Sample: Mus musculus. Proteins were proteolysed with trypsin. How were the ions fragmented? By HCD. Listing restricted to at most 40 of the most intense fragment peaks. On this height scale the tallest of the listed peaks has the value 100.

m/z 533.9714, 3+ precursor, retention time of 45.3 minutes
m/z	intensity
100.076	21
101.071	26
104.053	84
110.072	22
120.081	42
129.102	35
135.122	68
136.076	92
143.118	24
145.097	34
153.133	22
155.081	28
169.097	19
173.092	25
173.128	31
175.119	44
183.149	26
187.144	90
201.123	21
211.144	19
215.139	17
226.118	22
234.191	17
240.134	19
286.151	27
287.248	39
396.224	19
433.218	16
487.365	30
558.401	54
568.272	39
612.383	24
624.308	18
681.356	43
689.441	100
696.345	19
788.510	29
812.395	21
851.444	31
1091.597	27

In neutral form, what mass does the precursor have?
1598.892 Da [(m/z − 1.00728) × 3].

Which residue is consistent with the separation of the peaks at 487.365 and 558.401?
Difference 71.036, in line with alanine (A) (residue mass 71.037).

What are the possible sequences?
LPAAGVGDMVMATVK[+6.0201]K[+6.0201]
How sure: high

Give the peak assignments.
153.13: y1, 287.25: y2, 487.37: y4, 558.40: y5, 689.44: y6, 788.51: y7, 1091.60: y10, 211.14: b2, 681.36: b8, 812.40: b9, 135.12: y1-18, 183.15: a2, 240.13: int. PAA, 396.22: int. PAAGV, 104.05: imm M